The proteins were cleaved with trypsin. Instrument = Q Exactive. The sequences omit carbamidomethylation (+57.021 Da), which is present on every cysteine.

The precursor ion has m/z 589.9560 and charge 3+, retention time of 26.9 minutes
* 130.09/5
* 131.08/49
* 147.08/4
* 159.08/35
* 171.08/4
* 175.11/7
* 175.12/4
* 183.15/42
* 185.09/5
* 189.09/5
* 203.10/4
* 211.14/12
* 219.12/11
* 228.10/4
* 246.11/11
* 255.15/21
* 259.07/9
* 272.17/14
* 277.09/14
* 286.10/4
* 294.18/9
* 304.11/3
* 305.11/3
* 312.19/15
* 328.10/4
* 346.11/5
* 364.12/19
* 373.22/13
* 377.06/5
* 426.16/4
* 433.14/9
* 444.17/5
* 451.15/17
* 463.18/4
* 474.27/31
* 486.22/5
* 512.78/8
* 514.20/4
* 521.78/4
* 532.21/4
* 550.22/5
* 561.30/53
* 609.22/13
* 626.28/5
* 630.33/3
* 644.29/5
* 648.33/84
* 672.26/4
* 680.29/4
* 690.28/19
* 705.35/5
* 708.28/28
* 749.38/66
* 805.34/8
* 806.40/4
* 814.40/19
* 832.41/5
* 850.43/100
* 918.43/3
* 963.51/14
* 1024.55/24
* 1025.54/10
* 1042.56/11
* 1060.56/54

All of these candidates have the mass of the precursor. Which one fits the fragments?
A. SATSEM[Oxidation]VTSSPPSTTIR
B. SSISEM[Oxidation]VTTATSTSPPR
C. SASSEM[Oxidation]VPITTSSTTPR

Candidate C, SASSEM[Oxidation]VPITTSSTTPR. b and y ion matches: 2 for A, 2 for B and 16 for C.

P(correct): 0.99
Fragment annotation: {"850.43": "y8", "648.33": "y6", "749.38": "y7", "1060.56": "y10", "561.30": "y5", "131.08": "a2", "183.15": "int. PI-CO", "159.08": "b2", "474.27": "y4", "708.28": "b7", "255.15": "y2-NH3", "690.28": "b7-H2O", "364.12": "int. SEM[Oxidation]", "451.15": "int. SSEM[Oxidation]", "312.19": "int. PIT", "963.51": "y9", "277.09": "int. EM[Oxidation]", "272.17": "y2", "609.22": "b6", "373.22": "y3", "211.14": "int. PI", "1042.56": "y10-H2O", "246.11": "b3", "259.07": "int. EM[Oxidation]-H2O", "294.18": "int. PIT-H2O", "805.34": "b8", "175.11": "int. TT-CO", "185.09": "int. TT-H2O", "644.29": "b7-CH4SO", "444.17": "b5-H2O", "832.41": "y8-H2O", "346.11": "int. SEM[Oxidation]-H2O", "189.09": "int. TS", "463.18": "int. SEM[Oxidation]V", "286.10": "int. SSE-H2O", "521.78": "y10-H2O²⁺", "175.12": "y1", "680.29": "a7", "171.08": "int. TS-H2O", "203.10": "int. TT", "228.10": "b3-H2O", "918.43": "b9", "630.33": "y6-H2O", "304.11": "int. SSE"}